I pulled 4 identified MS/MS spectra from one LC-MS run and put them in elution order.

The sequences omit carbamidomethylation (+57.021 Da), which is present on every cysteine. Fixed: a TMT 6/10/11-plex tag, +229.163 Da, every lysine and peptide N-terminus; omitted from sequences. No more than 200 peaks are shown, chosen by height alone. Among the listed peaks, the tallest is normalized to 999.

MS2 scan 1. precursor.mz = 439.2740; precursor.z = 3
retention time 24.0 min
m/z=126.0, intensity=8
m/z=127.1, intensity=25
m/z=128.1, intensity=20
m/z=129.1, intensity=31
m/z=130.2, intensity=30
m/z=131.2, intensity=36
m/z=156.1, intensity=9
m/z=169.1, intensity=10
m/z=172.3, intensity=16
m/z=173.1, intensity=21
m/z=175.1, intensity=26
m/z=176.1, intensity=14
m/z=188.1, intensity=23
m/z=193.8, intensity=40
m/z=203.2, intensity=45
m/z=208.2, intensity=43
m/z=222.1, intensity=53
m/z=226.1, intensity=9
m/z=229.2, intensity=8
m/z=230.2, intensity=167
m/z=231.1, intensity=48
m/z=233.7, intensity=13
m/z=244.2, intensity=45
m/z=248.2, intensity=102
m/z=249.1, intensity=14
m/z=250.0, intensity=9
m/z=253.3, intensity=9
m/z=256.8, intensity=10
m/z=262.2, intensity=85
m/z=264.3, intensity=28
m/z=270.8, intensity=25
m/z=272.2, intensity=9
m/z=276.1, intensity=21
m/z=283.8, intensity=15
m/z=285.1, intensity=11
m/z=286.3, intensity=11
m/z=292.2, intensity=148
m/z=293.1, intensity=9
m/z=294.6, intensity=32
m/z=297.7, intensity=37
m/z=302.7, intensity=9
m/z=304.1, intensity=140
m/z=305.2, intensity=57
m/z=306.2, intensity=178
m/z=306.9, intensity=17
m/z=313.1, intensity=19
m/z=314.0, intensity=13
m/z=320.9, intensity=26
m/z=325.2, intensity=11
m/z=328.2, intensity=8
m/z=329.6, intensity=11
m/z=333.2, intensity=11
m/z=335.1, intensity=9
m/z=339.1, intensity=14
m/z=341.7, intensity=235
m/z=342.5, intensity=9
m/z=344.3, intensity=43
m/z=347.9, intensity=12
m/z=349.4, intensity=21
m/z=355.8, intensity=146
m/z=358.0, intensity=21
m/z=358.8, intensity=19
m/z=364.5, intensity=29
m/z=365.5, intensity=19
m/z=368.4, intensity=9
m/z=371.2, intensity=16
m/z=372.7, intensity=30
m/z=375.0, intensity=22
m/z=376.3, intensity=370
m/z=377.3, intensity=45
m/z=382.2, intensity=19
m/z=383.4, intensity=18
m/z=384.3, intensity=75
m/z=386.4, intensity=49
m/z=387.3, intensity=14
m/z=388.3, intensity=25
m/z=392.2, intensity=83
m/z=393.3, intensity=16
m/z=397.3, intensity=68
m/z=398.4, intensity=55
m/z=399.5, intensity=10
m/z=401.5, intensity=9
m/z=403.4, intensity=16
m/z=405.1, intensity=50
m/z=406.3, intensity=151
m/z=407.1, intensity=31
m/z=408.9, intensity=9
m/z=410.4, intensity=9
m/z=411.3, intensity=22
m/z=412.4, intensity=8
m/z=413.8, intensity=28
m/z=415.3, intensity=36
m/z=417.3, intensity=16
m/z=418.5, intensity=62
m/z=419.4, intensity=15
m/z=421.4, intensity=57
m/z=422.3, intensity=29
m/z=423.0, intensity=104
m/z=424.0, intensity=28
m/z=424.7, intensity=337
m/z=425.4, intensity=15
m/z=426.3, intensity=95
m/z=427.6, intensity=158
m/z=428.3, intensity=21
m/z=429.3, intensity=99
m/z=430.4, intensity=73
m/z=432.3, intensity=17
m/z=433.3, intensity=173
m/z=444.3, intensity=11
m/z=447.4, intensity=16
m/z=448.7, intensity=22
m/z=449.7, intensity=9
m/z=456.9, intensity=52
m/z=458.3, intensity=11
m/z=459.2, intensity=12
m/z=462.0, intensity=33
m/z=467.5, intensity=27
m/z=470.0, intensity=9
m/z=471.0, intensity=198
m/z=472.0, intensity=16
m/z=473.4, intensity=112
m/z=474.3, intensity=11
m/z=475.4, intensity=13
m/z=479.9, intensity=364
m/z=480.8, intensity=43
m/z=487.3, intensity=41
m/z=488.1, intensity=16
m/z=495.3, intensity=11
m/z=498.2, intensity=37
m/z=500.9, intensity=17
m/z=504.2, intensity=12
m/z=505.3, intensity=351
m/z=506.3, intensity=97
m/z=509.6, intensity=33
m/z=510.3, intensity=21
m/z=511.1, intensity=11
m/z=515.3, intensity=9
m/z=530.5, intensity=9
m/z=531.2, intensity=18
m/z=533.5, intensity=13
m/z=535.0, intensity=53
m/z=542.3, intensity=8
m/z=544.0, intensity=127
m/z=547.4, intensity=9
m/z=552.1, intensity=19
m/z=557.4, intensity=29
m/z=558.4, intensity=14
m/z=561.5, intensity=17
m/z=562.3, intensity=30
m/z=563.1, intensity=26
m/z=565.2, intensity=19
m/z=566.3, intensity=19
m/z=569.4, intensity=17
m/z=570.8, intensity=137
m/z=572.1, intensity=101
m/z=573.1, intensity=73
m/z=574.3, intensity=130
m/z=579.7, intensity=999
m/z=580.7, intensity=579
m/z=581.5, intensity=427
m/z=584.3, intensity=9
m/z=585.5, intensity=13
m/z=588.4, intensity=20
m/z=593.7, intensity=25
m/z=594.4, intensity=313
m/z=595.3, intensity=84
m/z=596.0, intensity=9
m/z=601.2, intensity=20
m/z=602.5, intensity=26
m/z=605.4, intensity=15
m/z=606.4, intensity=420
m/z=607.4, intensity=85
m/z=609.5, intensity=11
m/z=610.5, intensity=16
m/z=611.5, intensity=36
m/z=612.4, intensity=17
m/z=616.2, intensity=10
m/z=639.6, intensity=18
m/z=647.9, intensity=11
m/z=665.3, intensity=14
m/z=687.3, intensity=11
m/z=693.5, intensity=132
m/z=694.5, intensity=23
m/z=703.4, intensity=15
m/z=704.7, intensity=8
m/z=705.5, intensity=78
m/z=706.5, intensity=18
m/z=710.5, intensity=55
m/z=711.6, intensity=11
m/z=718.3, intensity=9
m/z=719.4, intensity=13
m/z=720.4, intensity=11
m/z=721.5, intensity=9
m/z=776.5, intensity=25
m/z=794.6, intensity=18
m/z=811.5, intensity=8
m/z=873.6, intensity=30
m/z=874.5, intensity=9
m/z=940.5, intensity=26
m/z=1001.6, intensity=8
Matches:
- RGPAVTEK: 99%
Ion assignments: b4^2 306.2, b5^2 355.8, y1 376.3, y1 13C 377.3, b1 386.4, b1 13C 387.3, b6^2 406.3, a2 415.3, b2-NH3 426.3, parent-H2O^3 433.3, b7^2 471.0, y2 505.3, y2 13C 506.3, y3 606.4, y3 13C 607.4, b4 611.5, b4 13C 612.4, y4 705.5, y4 13C 706.5, b5 710.5, b5 13C 711.6, y5 776.5, y6 873.6, y6 13C 874.5, b7 940.5

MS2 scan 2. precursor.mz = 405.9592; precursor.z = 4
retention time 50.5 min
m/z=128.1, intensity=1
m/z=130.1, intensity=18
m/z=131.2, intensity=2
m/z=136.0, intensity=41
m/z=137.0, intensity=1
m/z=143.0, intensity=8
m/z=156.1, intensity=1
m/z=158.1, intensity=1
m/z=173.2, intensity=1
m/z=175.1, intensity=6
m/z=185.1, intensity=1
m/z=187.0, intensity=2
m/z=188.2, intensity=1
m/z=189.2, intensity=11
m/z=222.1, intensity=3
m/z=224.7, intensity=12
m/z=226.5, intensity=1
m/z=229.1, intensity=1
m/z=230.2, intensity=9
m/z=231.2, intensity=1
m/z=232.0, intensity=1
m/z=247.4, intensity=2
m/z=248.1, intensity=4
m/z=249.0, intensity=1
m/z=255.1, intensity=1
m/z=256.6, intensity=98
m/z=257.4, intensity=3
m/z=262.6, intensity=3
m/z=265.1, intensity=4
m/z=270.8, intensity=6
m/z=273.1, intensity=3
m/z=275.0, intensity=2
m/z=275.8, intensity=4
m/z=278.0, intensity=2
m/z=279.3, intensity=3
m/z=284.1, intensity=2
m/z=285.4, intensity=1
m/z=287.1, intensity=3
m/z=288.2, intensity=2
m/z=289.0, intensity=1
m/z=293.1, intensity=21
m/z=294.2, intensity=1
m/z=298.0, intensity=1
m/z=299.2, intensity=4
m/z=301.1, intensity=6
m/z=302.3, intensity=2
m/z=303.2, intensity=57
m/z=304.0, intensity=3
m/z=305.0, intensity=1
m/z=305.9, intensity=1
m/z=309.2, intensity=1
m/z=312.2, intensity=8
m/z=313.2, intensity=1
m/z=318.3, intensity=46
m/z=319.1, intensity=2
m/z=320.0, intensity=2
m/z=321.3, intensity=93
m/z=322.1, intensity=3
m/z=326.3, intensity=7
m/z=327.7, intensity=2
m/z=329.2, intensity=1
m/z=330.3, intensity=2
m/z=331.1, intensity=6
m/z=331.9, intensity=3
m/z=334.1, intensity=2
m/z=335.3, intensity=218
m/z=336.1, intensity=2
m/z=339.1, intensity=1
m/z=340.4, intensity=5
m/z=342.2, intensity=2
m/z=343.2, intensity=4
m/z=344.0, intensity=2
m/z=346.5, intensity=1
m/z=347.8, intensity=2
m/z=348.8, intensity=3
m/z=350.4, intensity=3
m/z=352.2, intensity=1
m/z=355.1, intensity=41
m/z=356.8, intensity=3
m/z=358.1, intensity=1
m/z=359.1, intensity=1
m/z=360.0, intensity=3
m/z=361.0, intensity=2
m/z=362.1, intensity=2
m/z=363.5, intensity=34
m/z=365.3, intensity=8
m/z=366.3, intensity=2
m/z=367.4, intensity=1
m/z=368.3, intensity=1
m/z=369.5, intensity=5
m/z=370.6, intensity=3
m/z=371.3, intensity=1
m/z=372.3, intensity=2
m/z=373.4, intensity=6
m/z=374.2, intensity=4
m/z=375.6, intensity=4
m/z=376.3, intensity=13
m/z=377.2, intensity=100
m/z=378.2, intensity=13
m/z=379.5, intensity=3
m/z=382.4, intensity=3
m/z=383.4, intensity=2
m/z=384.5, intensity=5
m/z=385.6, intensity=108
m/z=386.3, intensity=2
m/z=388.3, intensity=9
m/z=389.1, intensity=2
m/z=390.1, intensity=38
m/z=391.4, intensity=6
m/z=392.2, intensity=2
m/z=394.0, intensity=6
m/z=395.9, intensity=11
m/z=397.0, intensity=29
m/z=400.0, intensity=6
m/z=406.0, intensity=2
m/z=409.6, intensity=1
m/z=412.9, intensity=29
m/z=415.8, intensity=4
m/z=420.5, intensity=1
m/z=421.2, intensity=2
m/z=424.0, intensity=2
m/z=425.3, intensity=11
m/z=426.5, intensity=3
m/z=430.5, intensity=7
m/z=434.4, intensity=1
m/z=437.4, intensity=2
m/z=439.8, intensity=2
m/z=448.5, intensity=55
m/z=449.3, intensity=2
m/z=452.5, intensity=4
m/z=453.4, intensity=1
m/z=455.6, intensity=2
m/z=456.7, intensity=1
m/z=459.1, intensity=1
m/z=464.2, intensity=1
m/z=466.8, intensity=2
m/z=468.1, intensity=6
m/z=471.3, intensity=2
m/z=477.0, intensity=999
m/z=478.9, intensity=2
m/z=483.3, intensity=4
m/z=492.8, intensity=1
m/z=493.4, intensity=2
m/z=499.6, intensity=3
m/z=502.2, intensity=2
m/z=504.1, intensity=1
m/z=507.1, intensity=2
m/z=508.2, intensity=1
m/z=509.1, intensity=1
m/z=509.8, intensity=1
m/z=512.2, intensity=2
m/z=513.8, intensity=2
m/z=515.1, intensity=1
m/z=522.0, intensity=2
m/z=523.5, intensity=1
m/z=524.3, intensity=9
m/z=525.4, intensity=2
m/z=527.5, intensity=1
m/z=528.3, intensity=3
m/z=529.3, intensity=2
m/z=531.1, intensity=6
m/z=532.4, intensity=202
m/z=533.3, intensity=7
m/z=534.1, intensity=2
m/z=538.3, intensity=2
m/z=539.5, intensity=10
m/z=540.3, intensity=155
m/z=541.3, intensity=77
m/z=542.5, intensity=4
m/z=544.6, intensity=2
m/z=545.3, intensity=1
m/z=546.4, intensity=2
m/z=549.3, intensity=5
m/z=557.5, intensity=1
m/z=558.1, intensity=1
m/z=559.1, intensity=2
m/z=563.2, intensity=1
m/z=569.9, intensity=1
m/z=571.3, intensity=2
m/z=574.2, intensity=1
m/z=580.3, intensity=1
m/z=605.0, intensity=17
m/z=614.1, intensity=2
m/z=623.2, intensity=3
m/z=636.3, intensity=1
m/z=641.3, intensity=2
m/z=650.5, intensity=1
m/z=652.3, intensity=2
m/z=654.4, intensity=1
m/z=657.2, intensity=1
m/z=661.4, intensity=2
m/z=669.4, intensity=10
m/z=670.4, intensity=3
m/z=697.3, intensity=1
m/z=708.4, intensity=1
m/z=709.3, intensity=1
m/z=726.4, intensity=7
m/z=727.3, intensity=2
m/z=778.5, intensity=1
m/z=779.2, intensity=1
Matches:
- M[Oxidation]YEGAYHVLHR: 99%
Ion assignments: Y immonium 136.0, y8^3 318.3, b3^2 335.3, b1 377.2, b1 13C 378.2, b5-H2O^2 390.1, y6^2 412.9, y7^2 448.5, y8^2 477.0, y9-H2O^2 532.4, b2 540.3

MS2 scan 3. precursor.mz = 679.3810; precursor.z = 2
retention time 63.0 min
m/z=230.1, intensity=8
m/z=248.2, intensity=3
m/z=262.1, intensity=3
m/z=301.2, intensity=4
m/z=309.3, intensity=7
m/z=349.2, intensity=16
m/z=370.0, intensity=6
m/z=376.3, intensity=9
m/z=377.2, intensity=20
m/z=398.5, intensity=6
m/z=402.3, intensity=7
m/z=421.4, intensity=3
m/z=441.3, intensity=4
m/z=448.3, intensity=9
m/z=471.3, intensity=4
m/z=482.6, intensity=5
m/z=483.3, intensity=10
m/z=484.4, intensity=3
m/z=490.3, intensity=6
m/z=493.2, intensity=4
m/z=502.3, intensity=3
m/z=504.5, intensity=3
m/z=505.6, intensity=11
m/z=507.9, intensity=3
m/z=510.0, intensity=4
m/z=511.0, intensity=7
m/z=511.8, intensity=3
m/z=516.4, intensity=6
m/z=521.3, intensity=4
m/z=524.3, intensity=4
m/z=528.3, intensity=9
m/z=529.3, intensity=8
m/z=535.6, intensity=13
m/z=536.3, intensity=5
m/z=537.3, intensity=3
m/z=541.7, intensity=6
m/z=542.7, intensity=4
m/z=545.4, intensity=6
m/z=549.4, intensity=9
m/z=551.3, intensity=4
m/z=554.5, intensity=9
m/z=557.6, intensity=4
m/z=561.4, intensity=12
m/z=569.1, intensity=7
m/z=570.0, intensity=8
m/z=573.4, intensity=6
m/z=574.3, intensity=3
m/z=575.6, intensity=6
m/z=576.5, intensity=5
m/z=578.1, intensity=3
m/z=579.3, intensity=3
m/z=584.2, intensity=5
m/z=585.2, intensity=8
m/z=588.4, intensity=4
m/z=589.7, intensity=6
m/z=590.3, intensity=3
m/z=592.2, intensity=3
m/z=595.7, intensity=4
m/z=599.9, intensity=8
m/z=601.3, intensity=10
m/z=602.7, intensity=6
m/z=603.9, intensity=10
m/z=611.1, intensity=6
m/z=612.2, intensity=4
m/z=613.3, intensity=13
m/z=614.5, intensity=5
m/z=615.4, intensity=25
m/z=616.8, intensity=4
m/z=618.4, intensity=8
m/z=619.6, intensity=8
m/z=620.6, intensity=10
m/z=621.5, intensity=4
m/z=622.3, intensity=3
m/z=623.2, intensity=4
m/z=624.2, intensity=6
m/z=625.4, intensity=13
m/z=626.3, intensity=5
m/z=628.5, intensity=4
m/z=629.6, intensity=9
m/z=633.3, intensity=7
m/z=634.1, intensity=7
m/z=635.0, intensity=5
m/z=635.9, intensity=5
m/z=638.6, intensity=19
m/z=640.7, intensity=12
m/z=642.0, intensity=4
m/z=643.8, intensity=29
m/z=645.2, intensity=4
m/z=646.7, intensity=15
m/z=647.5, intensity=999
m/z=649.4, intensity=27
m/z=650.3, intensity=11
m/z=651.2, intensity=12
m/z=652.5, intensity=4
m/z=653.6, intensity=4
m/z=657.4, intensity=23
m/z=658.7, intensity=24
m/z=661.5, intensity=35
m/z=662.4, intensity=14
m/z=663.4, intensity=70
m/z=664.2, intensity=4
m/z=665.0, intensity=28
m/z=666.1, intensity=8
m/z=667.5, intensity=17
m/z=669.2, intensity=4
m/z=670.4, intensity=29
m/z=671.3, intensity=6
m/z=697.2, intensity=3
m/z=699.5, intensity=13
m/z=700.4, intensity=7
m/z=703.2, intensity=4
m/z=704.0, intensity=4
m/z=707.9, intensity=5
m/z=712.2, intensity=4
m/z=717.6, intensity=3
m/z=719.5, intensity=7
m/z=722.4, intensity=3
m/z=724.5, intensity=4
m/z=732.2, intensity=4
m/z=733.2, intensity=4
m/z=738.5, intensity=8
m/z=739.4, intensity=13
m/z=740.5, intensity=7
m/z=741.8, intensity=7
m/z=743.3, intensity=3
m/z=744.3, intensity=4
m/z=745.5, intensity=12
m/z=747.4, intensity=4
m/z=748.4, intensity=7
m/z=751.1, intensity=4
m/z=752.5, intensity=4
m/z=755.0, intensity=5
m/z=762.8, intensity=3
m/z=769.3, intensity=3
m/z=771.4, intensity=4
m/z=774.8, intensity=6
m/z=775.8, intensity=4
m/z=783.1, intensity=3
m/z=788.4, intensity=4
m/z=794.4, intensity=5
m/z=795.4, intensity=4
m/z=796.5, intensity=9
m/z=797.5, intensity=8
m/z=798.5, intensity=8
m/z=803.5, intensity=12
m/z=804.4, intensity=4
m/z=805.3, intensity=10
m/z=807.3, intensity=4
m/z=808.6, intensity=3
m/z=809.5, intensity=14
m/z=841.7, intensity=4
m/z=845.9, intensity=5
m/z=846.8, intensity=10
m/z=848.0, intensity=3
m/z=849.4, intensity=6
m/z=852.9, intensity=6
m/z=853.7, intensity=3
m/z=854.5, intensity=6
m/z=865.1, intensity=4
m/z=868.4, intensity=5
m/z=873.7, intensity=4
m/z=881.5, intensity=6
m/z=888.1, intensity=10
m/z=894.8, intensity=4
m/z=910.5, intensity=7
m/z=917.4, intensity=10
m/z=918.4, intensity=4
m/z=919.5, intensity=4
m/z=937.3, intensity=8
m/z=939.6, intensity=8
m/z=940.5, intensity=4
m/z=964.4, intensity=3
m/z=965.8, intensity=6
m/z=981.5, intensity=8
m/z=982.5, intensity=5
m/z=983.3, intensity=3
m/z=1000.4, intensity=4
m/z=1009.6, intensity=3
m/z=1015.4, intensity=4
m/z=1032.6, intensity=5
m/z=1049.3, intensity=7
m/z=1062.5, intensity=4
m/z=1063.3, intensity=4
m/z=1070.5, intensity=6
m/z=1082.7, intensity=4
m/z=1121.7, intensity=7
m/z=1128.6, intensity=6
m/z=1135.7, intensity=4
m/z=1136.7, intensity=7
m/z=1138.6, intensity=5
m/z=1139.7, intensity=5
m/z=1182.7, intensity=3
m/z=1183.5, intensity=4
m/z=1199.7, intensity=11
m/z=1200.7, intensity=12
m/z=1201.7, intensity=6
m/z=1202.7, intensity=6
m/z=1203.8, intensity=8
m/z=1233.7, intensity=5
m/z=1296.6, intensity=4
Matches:
- FATM[Oxidation]TANK: 90%
Ion assignments: parent-H2O^2 670.4

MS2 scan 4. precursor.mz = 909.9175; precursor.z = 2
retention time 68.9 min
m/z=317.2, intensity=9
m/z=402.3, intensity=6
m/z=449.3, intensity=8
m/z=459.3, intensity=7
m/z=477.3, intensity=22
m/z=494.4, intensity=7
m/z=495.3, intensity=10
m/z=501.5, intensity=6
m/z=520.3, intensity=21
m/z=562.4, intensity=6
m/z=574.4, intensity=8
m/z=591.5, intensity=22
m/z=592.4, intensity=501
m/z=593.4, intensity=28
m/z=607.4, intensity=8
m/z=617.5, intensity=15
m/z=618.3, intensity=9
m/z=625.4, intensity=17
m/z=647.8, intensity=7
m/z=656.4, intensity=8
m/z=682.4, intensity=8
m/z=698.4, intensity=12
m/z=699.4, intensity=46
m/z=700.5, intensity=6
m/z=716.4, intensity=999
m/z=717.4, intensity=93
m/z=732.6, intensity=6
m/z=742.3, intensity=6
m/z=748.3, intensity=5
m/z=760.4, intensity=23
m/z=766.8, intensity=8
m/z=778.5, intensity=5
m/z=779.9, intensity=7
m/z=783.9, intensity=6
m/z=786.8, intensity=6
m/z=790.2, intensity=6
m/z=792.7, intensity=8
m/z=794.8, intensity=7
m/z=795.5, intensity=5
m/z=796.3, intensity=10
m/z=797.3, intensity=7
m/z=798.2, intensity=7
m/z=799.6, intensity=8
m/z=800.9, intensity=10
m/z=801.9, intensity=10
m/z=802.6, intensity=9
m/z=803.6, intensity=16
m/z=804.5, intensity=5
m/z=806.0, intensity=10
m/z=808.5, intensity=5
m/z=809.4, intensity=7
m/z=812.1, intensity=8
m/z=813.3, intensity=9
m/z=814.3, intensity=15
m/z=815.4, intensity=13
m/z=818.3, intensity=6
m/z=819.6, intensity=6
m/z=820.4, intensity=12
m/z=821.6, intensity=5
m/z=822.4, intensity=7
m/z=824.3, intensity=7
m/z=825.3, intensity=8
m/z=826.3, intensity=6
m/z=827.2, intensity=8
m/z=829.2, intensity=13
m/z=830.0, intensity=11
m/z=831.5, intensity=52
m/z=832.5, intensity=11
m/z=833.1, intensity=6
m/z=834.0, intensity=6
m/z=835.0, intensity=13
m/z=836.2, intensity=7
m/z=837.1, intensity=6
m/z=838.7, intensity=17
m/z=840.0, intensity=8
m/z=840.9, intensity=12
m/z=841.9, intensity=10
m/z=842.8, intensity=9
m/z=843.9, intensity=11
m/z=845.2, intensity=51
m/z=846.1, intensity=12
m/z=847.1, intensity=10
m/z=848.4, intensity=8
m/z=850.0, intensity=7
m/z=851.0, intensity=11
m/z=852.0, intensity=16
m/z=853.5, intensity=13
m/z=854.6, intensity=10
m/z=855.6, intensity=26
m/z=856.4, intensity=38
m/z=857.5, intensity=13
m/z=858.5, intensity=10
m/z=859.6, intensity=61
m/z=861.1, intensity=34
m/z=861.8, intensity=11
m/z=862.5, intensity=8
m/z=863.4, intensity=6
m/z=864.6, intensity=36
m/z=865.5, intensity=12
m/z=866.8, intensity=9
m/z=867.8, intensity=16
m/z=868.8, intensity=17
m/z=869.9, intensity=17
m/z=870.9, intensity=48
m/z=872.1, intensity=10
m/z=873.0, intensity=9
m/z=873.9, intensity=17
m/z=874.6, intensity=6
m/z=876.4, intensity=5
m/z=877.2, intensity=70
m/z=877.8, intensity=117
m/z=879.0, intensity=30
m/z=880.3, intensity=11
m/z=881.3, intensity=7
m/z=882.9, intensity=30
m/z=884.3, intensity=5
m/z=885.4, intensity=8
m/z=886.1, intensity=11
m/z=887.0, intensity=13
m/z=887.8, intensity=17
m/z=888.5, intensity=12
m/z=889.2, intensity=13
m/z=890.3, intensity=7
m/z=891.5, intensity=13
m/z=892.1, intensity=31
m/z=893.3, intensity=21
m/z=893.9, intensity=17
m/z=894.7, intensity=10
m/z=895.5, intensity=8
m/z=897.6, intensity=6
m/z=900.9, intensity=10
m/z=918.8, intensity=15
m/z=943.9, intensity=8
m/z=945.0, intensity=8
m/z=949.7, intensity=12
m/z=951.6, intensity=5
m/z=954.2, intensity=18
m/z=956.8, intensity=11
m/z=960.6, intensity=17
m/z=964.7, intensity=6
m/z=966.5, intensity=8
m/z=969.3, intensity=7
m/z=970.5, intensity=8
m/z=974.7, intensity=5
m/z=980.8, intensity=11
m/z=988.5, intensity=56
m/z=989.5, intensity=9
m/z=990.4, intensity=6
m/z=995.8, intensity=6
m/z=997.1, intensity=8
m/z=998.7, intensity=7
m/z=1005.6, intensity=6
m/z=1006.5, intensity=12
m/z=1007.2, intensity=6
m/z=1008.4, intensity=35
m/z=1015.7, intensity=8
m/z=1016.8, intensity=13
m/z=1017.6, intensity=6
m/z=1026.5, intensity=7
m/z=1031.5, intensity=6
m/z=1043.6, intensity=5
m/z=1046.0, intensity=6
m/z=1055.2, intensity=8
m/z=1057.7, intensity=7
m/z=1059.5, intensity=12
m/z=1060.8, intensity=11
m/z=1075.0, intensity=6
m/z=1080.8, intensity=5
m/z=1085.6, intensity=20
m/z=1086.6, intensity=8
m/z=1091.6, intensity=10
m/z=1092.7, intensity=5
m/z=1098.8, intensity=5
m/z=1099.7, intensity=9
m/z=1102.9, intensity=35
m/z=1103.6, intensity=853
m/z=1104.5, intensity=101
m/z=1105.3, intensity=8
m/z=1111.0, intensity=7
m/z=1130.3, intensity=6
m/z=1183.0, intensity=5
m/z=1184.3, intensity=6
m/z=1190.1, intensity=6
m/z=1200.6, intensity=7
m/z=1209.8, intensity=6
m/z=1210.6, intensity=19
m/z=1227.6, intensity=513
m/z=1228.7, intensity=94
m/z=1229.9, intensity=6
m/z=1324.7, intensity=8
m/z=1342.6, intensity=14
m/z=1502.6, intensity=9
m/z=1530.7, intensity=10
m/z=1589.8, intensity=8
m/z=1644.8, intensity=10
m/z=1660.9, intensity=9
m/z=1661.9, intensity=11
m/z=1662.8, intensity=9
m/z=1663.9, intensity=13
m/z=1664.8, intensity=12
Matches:
- SCDPAVEDPCGLNR: 99%
Ion assignments: b2 477.3, b3 592.4, b3 13C 593.4, y6-NH3 699.4, y6-NH3 13C 700.5, y6 716.4, y6 13C 717.4, b5 760.4, b6 859.6, b7 988.5, b7 13C 989.5, b8 1103.6, b8 13C 1104.5, y11 1227.6, y11 13C 1228.7

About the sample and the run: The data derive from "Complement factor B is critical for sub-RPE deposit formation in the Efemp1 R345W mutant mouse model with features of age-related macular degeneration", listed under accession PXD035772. Sample organism: Mus musculus. Digestion protease: trypsin. Which instrument and fragmentation? Orbitrap Fusion Lumos and CID. The fragment scans are low resolution (about ±0.5 m/z).